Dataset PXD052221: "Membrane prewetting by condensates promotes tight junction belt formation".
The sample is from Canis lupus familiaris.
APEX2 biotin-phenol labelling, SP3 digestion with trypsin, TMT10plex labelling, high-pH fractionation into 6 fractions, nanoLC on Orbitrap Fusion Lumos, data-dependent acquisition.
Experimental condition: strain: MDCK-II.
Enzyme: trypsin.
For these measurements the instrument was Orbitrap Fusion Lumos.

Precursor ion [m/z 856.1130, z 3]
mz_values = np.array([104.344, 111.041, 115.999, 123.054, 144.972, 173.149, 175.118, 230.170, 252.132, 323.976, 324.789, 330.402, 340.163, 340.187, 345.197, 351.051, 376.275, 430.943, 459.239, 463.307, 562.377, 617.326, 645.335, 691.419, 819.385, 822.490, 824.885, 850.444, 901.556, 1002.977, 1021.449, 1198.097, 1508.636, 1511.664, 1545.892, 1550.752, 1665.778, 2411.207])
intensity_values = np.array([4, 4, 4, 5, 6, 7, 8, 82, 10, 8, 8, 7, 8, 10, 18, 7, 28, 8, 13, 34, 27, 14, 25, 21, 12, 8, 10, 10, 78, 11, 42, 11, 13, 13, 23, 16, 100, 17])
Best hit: [+229.1629]-DNWSSSDGK[+229.1629]DDPIEVSK[+229.1629]
Conf.: secure, 99%
PTMs: a TMT 6/10/11-plex tag on the N-terminus, a TMT 6/10/11-plex tag on K9 and a TMT 6/10/11-plex tag on K17
Calculated monoisotopic mass: 2565.3167 Da
Precursor error: +0.2 ppm
Intensity explained: 75%
Order not shown by the fragments: W3-S5, S6-D7, G8-D10, P12-I13
Peak labels:
230.170 → intact tag
340.187 → internal PIE
345.197 → b1
376.275 → y1
459.239 → b2
463.307 → y2
562.377 → y3
617.326 → a3
691.419 → y4
819.385 → b5
824.885 → b11-17^2
850.444 → precursor-17^3
901.556 → y6
1002.977 → b14^2
1021.449 → b7
1545.892 → y10
1550.752 → b10
1665.778 → b11